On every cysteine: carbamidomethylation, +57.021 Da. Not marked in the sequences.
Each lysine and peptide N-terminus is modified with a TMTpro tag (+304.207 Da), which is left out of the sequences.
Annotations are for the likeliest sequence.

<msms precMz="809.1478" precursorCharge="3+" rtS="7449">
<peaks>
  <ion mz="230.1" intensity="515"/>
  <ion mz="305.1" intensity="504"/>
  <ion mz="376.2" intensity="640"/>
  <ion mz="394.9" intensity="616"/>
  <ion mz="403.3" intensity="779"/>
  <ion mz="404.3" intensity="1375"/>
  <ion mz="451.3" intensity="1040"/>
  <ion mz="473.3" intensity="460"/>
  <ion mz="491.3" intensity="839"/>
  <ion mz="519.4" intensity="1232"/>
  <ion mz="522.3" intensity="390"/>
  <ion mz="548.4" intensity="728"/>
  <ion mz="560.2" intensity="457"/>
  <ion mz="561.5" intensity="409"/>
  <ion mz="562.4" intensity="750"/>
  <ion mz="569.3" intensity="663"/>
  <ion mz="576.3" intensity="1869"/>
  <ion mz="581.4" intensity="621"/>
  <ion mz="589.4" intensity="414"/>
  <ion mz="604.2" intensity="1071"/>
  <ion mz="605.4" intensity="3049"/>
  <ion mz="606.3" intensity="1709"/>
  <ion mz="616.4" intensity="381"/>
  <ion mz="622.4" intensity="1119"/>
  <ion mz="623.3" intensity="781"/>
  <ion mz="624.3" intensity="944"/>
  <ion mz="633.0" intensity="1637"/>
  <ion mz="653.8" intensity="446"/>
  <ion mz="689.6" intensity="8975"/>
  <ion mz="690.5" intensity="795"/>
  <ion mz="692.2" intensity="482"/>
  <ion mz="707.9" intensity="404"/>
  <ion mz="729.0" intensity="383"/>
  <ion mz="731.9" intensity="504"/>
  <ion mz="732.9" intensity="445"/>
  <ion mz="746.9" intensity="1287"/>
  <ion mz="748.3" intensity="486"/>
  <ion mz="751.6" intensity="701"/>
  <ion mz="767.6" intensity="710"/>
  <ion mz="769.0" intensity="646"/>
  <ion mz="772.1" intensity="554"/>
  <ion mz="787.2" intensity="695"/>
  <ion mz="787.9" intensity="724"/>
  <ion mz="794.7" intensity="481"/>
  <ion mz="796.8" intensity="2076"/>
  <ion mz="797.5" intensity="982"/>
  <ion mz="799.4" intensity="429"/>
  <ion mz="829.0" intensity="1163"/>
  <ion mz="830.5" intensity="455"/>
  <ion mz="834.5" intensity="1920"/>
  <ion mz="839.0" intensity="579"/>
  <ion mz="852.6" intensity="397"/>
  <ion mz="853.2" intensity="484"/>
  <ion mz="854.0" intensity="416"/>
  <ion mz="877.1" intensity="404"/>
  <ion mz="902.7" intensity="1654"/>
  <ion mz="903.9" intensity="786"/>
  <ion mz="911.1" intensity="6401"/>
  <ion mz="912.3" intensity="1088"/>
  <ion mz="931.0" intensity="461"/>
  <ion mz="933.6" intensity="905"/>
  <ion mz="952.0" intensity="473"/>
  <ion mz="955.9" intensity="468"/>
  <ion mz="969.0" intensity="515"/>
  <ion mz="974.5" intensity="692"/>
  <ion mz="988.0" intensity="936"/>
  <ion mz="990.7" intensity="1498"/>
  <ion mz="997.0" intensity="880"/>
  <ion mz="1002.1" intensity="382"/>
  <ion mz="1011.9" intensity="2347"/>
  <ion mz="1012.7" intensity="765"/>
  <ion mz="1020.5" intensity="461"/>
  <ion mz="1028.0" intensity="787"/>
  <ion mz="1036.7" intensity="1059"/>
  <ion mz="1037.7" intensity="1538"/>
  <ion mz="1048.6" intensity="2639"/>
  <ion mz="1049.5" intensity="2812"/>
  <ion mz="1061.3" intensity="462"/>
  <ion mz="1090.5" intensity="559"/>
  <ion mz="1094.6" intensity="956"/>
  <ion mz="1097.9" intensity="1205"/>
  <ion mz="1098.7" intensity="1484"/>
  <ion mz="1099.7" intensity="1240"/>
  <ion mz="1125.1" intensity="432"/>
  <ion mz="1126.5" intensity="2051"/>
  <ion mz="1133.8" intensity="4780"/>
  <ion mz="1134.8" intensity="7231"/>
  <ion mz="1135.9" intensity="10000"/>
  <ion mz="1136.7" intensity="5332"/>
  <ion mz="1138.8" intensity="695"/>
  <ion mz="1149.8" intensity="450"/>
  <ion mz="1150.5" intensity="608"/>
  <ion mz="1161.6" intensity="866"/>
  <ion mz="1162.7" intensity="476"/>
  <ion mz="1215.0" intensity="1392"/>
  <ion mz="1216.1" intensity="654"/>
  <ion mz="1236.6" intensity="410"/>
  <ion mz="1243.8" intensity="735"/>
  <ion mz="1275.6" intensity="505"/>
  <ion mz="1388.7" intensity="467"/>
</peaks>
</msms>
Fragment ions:
y1 +K	451.3
y2 +P	548.4
y3 +G	605.4
y4 +K	1037.7
y4(2+)	519.4
y6(2+) +NL	633.0
y7(2+) +L	689.6
y8(2+) +D	746.9
y9(2+) +V	796.8
y11(2+) +PD	902.7
y13(2+) +SM	1011.9
b1 +V	404.3
b2 +S	491.3
b3 +M	622.4
b5 +PD	834.5
b6 +V	933.6
b7 +D	1048.6
b8 +L	1161.6
b8(2+)	581.4
b11(2+) +NLK	911.1
b13(2+) +GP	988.0
y5-NH3	1133.8
b2-H2O	473.3
b8 isotope	1162.7
Putative peptide: VSMPDVDLNLKGPK
Confidence: near certain
Mods: only the fixed ones | Molecular formula: C90[13C]21H188N20[15N]6O30S | Precursor mass error: -0.7 ppm | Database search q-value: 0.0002 | Source protein: Neuroblast differentiation-associated protein AHNAK (AHNAK, Q09666) | Taxon: Homo sapiens | Observed mass: 2424.422 Da | Order not fixed by the main ion series: P4-D5, N9-L10

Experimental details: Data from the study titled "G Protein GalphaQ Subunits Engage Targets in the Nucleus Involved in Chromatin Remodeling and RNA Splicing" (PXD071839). Sample: Homo sapiens. Sample details: strain: HEK293A; material: cells; extract: streptavidin pulldown of biotinylated proteins; multiplexed conditions: Galphaq(Q209L)-TurboID, Galphaq(wild type)-TurboID, TurboID-CaaX control. Peptides were produced with trypsin as the protease. Spectra were acquired by CID fragmentation; the instrument was Orbitrap Fusion. Expect fragment mass errors of up to 0.5 m/z.